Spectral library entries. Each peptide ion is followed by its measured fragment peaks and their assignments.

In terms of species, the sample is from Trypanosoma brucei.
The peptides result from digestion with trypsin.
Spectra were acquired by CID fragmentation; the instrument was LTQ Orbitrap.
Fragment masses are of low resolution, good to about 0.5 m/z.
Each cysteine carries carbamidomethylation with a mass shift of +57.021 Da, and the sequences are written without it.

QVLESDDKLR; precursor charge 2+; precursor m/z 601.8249
243.19 [0.01] 416.38 [0.07](y3) 417.36 [0.01](y3 M+1) 431.87 [0.02] 447.28 [0.01] 452.40 [0.01] 466.43 [0.01] 487.38 [0.02] 488.27 [0.02](y8(2+)) 493.90 [0.01]
502.32 [0.01] 520.32 [0.01] 529.25 [0.01] 531.39 [0.03](y4) 532.30 [0.01] 537.34 [0.01] 538.13 [0.04](y9(2+)) 540.28 [0.01] 556.55 [0.01] 557.44 [0.02]
560.41 [0.01] 580.00 [0.04] 583.16 [0.03] 584.26 [0.20] 586.16 [0.03] 587.51 [0.01] 593.13 [1.00](precursor-H2O(2+)) 593.85 [0.19] 646.34 [0.01] 724.86 [0.01]
733.34 [0.07](y6) 734.77 [0.01] 769.42 [0.01] 787.32 [0.01] 788.52 [0.02] 862.52 [0.02] 863.59 [0.01] 975.59 [0.06](y8) 976.60 [0.01](y8 M+1) 1011.44 [0.01]
Match confidence: 99%

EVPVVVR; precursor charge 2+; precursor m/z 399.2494
175.17 [0.12](y1) 183.05 [0.04] 201.19 [0.05](a2) 211.06 [0.05](b2-H2O) 229.02 [0.07](b2) 274.22 [0.35](y2) 285.22 [1.00](y5(2+)) 290.28 [0.02] 299.37 [0.02] 326.96 [0.02]
335.18 [0.02] 338.34 [0.07] 339.18 [0.04] 353.05 [0.02] 357.82 [0.02] 358.44 [0.02] 362.45 [0.05] 363.19 [0.02] 371.73 [0.11] 373.13 [0.16](y3)
377.75 [0.38] 378.88 [0.02] 381.13 [0.11] 382.09 [0.06] 383.35 [0.02] 384.48 [0.03] 386.94 [0.05] 387.82 [0.06] 390.08 [0.40](precursor-H2O(2+)) 390.77 [0.05]
407.41 [0.02] 472.28 [0.03](y4) 478.17 [0.03] 499.28 [0.02] 506.18 [0.33](b5-H2O) 524.56 [0.03] 532.58 [0.03] 534.02 [0.02] 569.37 [0.39](y5) 605.27 [0.17](b6-H2O)
Match confidence: 99%

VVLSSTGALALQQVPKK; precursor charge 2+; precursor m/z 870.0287
372.28 [0.73](y3) 599.43 [0.22](y5) 627.52 [0.19](y12(2+)) 705.65 [0.18](y14-H2O(2+)) 709.71 [0.16] 710.67 [0.26] 714.31 [0.40](y14(2+)) 715.22 [0.26] 727.46 [0.29](y6) 771.21 [1.00](y15(2+))
772.12 [0.28] 797.32 [0.16] 810.44 [0.20](b9-H2O) 828.29 [0.22] 829.68 [0.16] 838.75 [0.19] 839.61 [0.19] 840.57 [0.86](y7) 841.58 [0.35](y7 M+1) 849.02 [0.17]
852.16 [0.76] 853.10 [0.43] 899.55 [0.17](b10) 911.58 [0.77](y8) 912.64 [0.53](y8 M+1) 976.58 [0.22] 1024.64 [0.74](y9) 1025.64 [0.30](y9 M+1) 1095.79 [0.29](y10) 1152.65 [0.63](y11)
1153.54 [0.26](y11 M+1) 1253.82 [0.34](y12) 1254.72 [0.32](y12 M+1) 1269.10 [0.18] 1340.88 [0.19](y13) 1341.77 [0.20] 1349.56 [0.23] 1350.74 [0.16] 1367.65 [0.95](b14) 1368.57 [0.42](b14 M+1)
Match confidence: 99%

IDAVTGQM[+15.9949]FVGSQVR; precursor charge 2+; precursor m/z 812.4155
489.46 [0.11](y4) 528.49 [0.06] 546.38 [1.00](y5) 547.52 [0.07](y5 M+1) 613.32 [0.17](y11(2+)) 645.20 [0.23](y6) 662.80 [0.04](y12(2+)) 667.55 [0.05] 677.79 [0.04] 698.41 [0.08](y13(2+))
715.55 [0.06] 730.77 [0.07] 733.53 [0.05] 757.77 [0.11] 759.53 [0.04] 780.48 [0.06] 781.89 [0.07] 789.83 [0.08] 790.54 [0.05] 792.56 [0.10](y7)
794.67 [0.15] 939.39 [0.11](y8) 979.34 [0.10](b9) 997.43 [0.04] 1050.67 [0.05] 1060.43 [0.17](b10-H2O) 1067.54 [0.08](y9) 1078.40 [0.35](b10) 1079.54 [0.09](b10 M+1) 1117.64 [0.05](b11-H2O)
1124.48 [0.24](y10) 1125.45 [0.08](y10 M+1) 1208.67 [0.05] 1225.46 [0.49](y11) 1226.46 [0.12](y11 M+1) 1325.70 [0.06] 1350.58 [0.08](b13) 1431.71 [0.05](b14-H2O) 1449.44 [0.05] 1450.47 [0.04]
Match confidence: 99%

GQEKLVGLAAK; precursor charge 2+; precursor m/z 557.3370
211.15 [0.14] 240.24 [0.12] 289.06 [0.09](y3) 315.12 [0.09](b3) 392.42 [0.10] 442.90 [0.52] 455.87 [0.29] 459.41 [0.33](y5) 462.91 [0.15] 499.01 [0.08]
503.45 [0.13] 515.91 [0.13] 520.18 [0.17] 522.08 [0.11] 526.13 [0.09] 527.16 [0.10] 532.67 [0.15] 533.88 [0.10] 534.88 [0.10] 535.97 [0.16]
538.90 [0.60] 539.98 [1.00] 541.53 [0.13] 544.67 [0.15] 548.18 [0.45](precursor-H2O(2+)) 549.04 [0.22] 655.66 [0.24] 671.42 [0.47](y7) 672.43 [0.15](y7 M+1) 710.88 [0.12]
712.41 [0.11](b7) 799.51 [0.25](y8) 800.51 [0.17] 825.44 [0.12](b8) 826.58 [0.10] 879.46 [0.14](b9-NH3) 896.50 [0.13](b9) 928.56 [0.26](y9) 929.61 [0.16](y9 M+1) 967.53 [0.19](b10)
Match confidence: 99%

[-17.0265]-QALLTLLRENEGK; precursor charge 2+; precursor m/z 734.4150
315.24 [0.12](y3-H2O) 447.23 [0.11](y4) 484.53 [0.10] 492.33 [0.33](b5-H2O) 510.19 [0.10](b5) 521.40 [0.10](y9-H2O(2+)) 604.28 [0.27] 605.24 [0.49](b6-H2O) 619.46 [0.10] 626.47 [0.10]
635.16 [0.24] 643.60 [0.20](y11(2+)) 681.26 [0.10] 697.15 [0.15] 706.39 [0.10] 708.87 [0.15] 713.23 [0.16] 713.98 [0.15] 715.99 [0.83] 716.99 [0.20]
725.63 [0.29](precursor-H2O(2+)) 726.61 [0.19] 845.34 [0.24](y7) 846.42 [0.25] 940.59 [0.20](y8-H2O) 941.42 [0.21](y8-NH3) 958.60 [0.36](y8) 959.69 [0.26](y8 M+1) 1021.88 [0.12] 1022.80 [0.14]
1042.41 [0.29] 1043.51 [0.15] 1059.69 [0.37](y9) 1060.57 [0.20](y9 M+1) 1093.93 [0.10] 1135.43 [0.32](b10) 1264.68 [1.00](b11) 1265.77 [0.33](b11 M+1) 1321.83 [0.14](b12) 1340.69 [0.10]
Match confidence: 99%